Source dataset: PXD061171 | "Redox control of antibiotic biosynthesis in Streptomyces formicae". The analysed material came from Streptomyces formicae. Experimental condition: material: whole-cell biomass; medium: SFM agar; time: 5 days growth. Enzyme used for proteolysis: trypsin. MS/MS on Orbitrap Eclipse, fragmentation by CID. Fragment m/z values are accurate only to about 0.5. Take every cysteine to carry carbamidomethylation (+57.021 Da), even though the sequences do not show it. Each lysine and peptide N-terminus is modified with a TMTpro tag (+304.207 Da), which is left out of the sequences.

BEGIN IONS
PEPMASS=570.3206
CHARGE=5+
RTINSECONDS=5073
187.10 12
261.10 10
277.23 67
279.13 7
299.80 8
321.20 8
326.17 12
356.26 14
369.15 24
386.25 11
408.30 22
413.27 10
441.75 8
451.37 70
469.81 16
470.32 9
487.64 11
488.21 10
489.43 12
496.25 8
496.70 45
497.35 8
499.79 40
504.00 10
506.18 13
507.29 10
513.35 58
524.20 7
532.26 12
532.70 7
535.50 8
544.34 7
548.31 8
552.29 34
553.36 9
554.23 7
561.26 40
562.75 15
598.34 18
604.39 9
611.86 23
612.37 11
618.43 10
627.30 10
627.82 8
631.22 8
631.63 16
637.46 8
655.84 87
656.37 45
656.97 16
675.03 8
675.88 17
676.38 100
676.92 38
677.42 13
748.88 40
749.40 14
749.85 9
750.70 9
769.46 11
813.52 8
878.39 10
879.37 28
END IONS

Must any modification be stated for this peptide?
Yes; oxidation on M16.

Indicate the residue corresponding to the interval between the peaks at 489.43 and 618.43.
Gap 129.00: glutamate (E), residue mass 129.04.

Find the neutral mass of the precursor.
2846.567 Da, from (m/z − 1.00728) × 5.

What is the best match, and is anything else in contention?
ALEGDKEWGESVLNLM[+15.9949]K (secure)

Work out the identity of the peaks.
| m/z | ion |
|---|---|
| 451.37 | y1 +K |
| 598.34 | y2 +M[+15.9949] |
| 627.30 | y8(2+) |
| 655.84 | y9(2+) +G |
| 748.88 | y10(2+) +W |
| 813.52 | y11(2+) +E |
| 489.43 | b2 +AL |
| 618.43 | b3 +E |
| 676.38 | b7(2+) |
| 769.46 | b8(2+) +W |

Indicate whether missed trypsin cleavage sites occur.
1, located after K6.

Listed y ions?
y1, y2, y8, y9, y10 and y11.